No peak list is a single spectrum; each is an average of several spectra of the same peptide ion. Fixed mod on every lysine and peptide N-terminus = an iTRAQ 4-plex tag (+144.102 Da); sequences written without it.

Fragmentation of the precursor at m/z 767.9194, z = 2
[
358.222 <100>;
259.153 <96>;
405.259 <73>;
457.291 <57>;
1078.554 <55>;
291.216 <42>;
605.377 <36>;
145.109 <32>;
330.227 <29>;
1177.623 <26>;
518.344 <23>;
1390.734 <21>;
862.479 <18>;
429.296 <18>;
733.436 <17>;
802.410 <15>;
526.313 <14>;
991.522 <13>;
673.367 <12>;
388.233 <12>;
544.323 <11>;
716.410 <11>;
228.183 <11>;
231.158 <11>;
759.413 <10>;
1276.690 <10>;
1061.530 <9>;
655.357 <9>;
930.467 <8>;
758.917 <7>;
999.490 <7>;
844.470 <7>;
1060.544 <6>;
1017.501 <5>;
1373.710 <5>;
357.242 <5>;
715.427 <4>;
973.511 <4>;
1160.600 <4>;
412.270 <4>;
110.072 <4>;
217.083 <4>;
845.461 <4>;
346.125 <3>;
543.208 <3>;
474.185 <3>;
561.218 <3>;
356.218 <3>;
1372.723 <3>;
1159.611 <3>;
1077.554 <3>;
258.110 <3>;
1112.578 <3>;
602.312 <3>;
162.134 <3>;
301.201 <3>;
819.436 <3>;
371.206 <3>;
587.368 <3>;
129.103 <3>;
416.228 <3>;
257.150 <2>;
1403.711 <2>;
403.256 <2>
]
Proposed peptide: NVVSEEQSINK, probability 99%
PTMs: only the fixed ones
Theoretical neutral mass: 1533.8242 Da
Bonds covered: 10 of 10
Labelled peaks: 145.109 (whole tag); 217.083 (SE internal); 231.158 (a1); 258.110 (EQ internal); 259.153 (b1); 291.216 (y1); 330.227 (a2); 346.125 (SEE internal); 358.222 (b2); 388.233 (y2-NH3); 405.259 (y2); 429.296 (a3); 457.291 (b3); 474.185 (SEEQ internal); 518.344 (y3); 526.313 (b4-H2O); 544.323 (b4); 587.368 (y4-H2O); 605.377 (y4); 655.357 (b5-H2O); 673.367 (b5); 715.427 (y5-H2O); 716.410 (y5-NH3); 733.436 (y5); 758.917 (precursor-H2O^2); 759.413 (precursor-NH3^2); 802.410 (b6); 844.470 (y6-H2O); 845.461 (y6-H2O+i); 862.479 (y6); 930.467 (b7); 973.511 (y7-H2O); 991.522 (y7); 999.490 (b8-H2O); 1017.501 (b8); 1060.544 (y8-H2O); 1061.530 (y8-NH3); 1078.554 (y8); 1112.578 (b9-H2O); 1159.611 (y9-H2O); 1160.600 (y9-NH3); 1177.623 (y9); 1276.690 (y10)

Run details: Sampled organism(s): Plasmodium falciparum. Precursors were fragmented using HCD.